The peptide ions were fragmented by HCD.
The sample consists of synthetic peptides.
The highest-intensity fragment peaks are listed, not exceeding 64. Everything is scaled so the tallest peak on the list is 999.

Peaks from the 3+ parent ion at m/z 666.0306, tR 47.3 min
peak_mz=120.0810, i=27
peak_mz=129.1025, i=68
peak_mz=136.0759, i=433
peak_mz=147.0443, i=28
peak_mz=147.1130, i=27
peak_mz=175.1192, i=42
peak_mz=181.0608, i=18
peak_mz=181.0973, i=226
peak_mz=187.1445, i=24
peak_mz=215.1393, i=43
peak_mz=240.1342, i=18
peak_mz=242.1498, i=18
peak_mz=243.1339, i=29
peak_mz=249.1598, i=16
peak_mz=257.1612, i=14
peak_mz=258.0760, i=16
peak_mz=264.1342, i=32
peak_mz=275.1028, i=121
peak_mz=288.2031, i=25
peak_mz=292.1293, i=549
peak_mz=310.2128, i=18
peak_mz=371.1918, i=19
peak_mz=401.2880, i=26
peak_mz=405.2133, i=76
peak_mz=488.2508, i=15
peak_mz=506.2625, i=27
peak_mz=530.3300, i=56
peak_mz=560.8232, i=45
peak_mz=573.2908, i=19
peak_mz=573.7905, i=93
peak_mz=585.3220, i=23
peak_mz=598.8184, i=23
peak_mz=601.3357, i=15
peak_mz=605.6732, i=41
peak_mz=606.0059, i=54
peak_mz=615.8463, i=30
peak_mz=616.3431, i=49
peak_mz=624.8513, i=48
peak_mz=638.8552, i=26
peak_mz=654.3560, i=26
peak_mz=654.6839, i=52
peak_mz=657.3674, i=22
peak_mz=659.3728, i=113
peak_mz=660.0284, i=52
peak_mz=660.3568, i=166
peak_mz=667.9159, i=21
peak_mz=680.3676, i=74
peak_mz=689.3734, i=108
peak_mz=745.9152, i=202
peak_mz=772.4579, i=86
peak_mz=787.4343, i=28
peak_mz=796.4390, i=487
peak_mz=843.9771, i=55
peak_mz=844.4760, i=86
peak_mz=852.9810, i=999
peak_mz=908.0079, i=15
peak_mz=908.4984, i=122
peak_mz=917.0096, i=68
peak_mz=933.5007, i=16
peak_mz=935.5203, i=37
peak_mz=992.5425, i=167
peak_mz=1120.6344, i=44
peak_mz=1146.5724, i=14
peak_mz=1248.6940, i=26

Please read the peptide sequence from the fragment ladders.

A precursor at m/z 666.0306 with charge 3+ means a neutral mass of 1995.070 Da.

We read the y series from the C-terminus, starting from water plus a proton (19.018):
y1 175.1192: +156.1014 = R
y2 288.2031: +113.0839 = L/I
y3 401.2880: +113.0849 = L/I
y4 530.3300: +129.0420 = E
y5 659.3728: +129.0428 = E
y6 772.4579: +113.0851 = L/I
y7 935.5203: +163.0624 = Y
y8 992.5425: +57.0222 = G
y9 1120.6344: +128.0919 = K
y10 1248.6940: +128.0596 = Q
Subtracting the last y ion from MH+: 747.38 = residues left unassigned

Start at 1.007 (a proton) and follow the b series from the N-terminus:
b2 292.1293: +291.1220 = possibly Q + Y
b3 405.2133: +113.0840 = L/I
b4 506.2625: +101.0492 = T

From b 506.2625, y 1248.6940 and the neutral mass: 242.13 = possibly E + L/I, or K + N

From these steps alone: <291.1220>LT<242.13>QKGYLEELLR. Each L may be isoleucine.

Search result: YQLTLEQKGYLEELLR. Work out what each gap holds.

YQ accounts for the 291.1220 gap (calc. 291.122).
LE accounts for the 242.13 gap (calc. 242.127).
Its calculated mass is 1995.068 Da, and the precursor gives 1995.070.

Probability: 99%
Assigned peaks:
ion	m/z
Y immonium	136.0759
y1	175.1192
internal LT-CO	187.1445
internal LT	215.1393
internal QL	242.1498
internal LE	243.1339
internal QK	257.1612
a2	264.1342
b2-NH3	275.1028
y2	288.2031
b2	292.1293
internal LEQ	371.1918
y3	401.2880
b3	405.2133
b4-H2O	488.2508
b4	506.2625
y4	530.3300
y9^2	560.8232
b5-H2O	601.3357
y10-H2O^2	615.8463
y10-NH3^2	616.3431
y10^2	624.8513
y5	659.3728
precursor-H2O^3	660.0284
precursor-NH3^3	660.3568
y11-H2O^2	680.3676
y11^2	689.3734
y12^2	745.9152
y6	772.4579
y13-H2O^2	787.4343
y13^2	796.4390
y14-H2O^2	843.9771
y14-H2O^2 13C	844.4760
y14^2	852.9810
y15-H2O^2	908.0079
y15-NH3^2	908.4984
y15^2	917.0096
y7	935.5203
y8	992.5425
y9	1120.6344
y10	1248.6940